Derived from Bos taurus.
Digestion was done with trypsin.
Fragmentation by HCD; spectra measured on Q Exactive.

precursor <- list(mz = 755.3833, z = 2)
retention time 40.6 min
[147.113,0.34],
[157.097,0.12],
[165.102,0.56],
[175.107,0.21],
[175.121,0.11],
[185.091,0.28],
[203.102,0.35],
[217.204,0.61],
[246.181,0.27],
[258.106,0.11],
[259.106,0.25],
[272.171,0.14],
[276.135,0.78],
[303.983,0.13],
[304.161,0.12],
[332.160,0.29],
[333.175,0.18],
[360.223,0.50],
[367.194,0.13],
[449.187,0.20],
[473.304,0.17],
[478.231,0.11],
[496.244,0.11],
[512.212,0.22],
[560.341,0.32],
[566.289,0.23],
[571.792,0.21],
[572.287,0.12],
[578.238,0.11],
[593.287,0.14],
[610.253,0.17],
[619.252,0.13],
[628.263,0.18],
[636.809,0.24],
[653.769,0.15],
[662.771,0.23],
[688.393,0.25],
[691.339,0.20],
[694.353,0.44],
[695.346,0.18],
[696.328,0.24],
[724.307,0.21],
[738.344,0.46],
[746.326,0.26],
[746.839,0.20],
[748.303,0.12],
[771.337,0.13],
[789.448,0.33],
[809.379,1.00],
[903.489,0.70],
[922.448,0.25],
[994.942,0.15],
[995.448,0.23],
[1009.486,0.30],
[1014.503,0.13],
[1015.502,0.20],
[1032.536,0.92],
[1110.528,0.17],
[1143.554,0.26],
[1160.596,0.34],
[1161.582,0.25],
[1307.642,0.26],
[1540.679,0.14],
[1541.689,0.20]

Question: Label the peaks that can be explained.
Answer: 147.113 y1, 246.181 y2, 360.223 y3, 473.304 y4, 560.341 y5, 688.393 y6, 789.448 y7, 903.489 y8, 1032.536 y9, 1160.596 y10, 1307.642 y11, 203.102 b2, 478.231 b4, 1015.502 y9-NH3, 1143.554 y10-NH3, 571.792 y10-H2O^2, 572.287 y10-NH3^2, 185.091 b2-H2O, 332.160 b3-H2O, 175.107 a2

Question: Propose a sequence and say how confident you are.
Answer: TTFQENTQSINVK 0.99

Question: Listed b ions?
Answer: b2 and b4.

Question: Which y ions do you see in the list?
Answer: y1, y2, y3, y4, y5, y6, y7, y8, y9, y10 and y11.